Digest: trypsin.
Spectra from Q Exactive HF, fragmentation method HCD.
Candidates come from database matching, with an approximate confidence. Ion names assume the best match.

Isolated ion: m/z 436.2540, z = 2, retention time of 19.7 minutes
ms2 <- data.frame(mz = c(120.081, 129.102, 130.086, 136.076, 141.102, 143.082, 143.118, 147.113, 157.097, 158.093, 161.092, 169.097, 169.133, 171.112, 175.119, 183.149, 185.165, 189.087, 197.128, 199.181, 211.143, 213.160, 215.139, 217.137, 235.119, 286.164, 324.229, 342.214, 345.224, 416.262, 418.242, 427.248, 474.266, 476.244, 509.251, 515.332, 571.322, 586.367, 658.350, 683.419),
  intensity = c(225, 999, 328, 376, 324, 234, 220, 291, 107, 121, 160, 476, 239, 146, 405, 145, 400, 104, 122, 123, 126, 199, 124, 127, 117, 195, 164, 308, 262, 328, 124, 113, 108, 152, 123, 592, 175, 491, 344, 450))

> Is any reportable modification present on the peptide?
The answer is no.

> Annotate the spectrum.
175.119 y1
345.224 y3
416.262 y4
515.332 y5
586.367 y6
683.419 y7
342.214 y7(2+)
189.087 b2
158.093 y1-NH3
161.092 a2
427.248 p-H2O(2+)

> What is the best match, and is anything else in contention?
STPAVALGR [confident, 99%]